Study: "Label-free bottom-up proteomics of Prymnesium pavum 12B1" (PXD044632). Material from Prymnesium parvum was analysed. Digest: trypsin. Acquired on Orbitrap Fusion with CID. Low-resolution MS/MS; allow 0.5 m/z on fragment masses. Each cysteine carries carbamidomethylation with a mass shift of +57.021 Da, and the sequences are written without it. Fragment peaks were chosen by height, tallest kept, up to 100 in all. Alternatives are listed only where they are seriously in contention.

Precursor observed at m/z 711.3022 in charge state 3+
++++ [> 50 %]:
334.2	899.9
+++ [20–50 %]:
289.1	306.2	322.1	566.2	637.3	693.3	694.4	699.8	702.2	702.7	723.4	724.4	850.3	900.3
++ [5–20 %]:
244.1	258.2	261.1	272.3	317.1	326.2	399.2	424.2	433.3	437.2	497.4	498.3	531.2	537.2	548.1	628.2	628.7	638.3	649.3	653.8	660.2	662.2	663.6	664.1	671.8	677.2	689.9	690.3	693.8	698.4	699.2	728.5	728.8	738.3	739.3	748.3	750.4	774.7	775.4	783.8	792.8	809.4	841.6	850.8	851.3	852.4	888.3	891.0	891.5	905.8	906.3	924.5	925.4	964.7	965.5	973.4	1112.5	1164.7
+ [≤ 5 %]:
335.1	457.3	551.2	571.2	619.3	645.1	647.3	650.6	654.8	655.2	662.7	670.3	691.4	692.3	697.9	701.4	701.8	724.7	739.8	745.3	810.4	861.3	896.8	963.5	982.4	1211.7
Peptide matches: {"WFVDEEANKGM(+15.99)ATAEDM(+15.99)R": "firm, 99%"}
Calculated monoisotopic mass: 2130.8987 Da | Precursor error: -6.5 ppm | Matched intensity: 41% | Cleavages seen: 12 of 17 | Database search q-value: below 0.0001 | Protein: Calreticulin (AB1Y20_008697, A0AB34IS83) | Residues: 52-69 | Organism: Prymnesium parvum | Measured neutral mass: 2130.885 Da
Annotated peaks:
899.9	y16^2
334.2	b2
850.3	y15^2
637.3	y5
306.2	a2
566.2	y4
322.1	y2
738.3	y6
433.3	b3
809.4	y7
792.8	y14^2
748.3	b13^2
891.0	y16-18^2
628.2	y11^2
783.8	b14^2 or y14-18^2
649.3	a5 or y17^3
739.3	y6 isotope
662.2	b11^2
973.4	y17^2 or b8-18
664.1	y12^2
905.8	b16^2
638.3	y5 isotope
437.2	y3
728.5	y13^2
697.9	b12^2
810.4	y7 isotope